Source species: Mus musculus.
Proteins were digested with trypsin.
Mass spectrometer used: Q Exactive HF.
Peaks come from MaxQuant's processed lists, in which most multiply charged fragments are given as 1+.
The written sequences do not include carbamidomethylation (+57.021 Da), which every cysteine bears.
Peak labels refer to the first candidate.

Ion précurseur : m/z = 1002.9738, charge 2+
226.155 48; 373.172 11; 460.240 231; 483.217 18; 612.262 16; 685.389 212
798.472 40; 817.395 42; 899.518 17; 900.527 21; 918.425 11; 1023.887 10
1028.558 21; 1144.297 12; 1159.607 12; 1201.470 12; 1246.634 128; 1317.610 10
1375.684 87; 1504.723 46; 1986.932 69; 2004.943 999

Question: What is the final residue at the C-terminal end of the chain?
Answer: Lysine (K)

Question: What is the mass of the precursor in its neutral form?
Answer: 2003.933 Da, where the mass equals 2 times (m/z − 1.00728).

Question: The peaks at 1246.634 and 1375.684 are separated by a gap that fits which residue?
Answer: Difference 129.050, in line with glutamate (E) (residue mass 129.043).

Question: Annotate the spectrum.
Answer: [(460.240, "y_4"), (685.389, "y_6 +PK"), (798.472, "y_7 +L"), (899.518, "y_8 +T"), (1028.558, "y_9 +E"), (1159.607, "y_10 +M"), (1246.634, "y_11 +S"), (1375.684, "y_12 +E"), (1504.723, "y_13 +E"), (373.172, "b_4"), (483.217, "b_6-H2O"), (612.262, "b_7-H2O"), (2004.943, "precursor"), (226.155, "internal PK")]

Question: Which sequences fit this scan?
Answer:
#1 LGSDGAEESMETLPKPSEK (near certain, 99%)

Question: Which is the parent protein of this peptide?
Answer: Nucleolar RNA helicase 2 (Ddx21, Q9JIK5), residues 11 to 29.